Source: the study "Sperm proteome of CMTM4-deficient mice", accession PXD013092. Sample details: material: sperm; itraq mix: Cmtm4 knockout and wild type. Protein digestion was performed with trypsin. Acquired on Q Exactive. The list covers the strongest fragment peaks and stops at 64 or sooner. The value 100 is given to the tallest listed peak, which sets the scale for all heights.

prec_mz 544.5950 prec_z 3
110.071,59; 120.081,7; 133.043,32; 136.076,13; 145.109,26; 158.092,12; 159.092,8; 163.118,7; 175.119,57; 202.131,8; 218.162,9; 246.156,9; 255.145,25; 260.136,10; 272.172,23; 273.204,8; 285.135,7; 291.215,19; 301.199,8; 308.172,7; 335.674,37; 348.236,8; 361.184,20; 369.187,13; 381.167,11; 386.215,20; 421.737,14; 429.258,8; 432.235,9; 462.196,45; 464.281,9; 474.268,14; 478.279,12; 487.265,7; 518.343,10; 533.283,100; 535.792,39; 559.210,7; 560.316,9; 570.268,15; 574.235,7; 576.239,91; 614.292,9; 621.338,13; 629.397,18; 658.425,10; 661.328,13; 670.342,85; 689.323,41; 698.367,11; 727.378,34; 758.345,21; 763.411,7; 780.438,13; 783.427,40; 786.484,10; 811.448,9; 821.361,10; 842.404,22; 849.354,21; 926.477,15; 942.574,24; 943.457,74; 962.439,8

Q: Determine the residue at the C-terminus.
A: Arginine, i.e. R.

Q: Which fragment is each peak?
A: 110.071 immonium H, 120.081 immonium F, 133.043 immonium C(cam), 145.109 tag ion, 158.092 y1-NH3, 175.119 y1, 255.145 y2-NH3, 260.136 b1, 272.172 y2, 285.135 int HF, 335.674 y5(2+), 369.187 y3-NH3, 386.215 y3, 462.196 b3, 533.283 y4, 559.210 b4-NH3, 576.239 b4, 661.328 a5, 670.342 y5, 689.323 b5, 783.427 y6, 821.361 a6, 849.354 b6, 943.457 y7, 962.439 b7

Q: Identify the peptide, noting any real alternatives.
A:
1) (itraq4)-DSN(deam)NLC(cam)LHFNPR [fairly confident]

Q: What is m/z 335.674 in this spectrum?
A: What appears at m/z 335.674 is y5(2+), namely the last 5 residues (HFNPR), charge 2+.